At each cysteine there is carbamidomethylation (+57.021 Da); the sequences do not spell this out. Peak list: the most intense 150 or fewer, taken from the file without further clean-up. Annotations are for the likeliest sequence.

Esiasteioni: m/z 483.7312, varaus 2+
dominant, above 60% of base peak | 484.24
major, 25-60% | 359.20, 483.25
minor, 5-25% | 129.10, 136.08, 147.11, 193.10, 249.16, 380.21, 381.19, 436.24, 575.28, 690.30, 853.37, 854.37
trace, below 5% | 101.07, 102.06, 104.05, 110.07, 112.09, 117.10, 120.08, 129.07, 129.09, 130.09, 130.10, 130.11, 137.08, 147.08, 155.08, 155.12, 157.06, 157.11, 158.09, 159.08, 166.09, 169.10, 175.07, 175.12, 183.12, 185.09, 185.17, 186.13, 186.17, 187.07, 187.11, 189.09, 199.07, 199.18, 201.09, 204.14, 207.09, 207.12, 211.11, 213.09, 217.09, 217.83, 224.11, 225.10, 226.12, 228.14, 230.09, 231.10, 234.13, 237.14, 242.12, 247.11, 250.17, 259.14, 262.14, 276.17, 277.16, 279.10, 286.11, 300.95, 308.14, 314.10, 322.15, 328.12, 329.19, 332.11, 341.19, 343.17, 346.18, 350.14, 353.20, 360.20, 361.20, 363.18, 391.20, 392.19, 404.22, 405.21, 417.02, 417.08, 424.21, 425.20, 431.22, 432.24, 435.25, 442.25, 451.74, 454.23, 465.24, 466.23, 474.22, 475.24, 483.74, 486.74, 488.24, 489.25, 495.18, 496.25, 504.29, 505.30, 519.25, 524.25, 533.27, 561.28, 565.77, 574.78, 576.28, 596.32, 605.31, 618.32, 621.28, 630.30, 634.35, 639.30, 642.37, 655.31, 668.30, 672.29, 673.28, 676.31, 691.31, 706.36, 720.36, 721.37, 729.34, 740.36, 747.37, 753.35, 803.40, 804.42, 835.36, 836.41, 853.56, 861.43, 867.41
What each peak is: 359.20 y3, 136.08 immonium Y, 690.30 y6, 249.16 a2, 853.37 y7, 575.28 y5, 129.10 y1-H2O, 147.11 y1, 854.37 y7 13C, 691.31 y6 13C, 213.09 int DP, 277.16 b2, 360.20 y3 13C, 262.14 y2, 341.19 y3-H2O, 130.09 y1-NH3, 474.22 y4, 250.17 a2 13C, 279.10 int YD, 672.29 y6-H2O, 137.08 immonium Y 13C, 576.28 y5 13C, 199.07 int DT-H2O, 217.09 int DT, 495.18 int YDTD, 189.09 int DT-CO, 332.11 int DTD, 185.09 int DP-CO, 835.36 y7-H2O, 392.19 b3, 314.10 int DTD-H2O, 673.28 y6-NH3, 328.12 int DPD, 130.11 y1-H2O 13C
Likeliest peptide: IYDTDPDK, probability 0.99
Monoisotopic mass: 965.4342 Da
Matched intensity: 39%
Protein: MBL fold metallo-hydrolase (RAK27_14340, A0AAW9K7U0)

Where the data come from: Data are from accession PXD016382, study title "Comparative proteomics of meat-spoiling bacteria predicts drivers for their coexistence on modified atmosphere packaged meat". Conditions of this sample: material: bacterial cells; medium: meat simulation medium; time: exponential growth phase. The digesting enzyme was trypsin. Mass spectrometer: Q Exactive HF-X. Fragmentation method: HCD.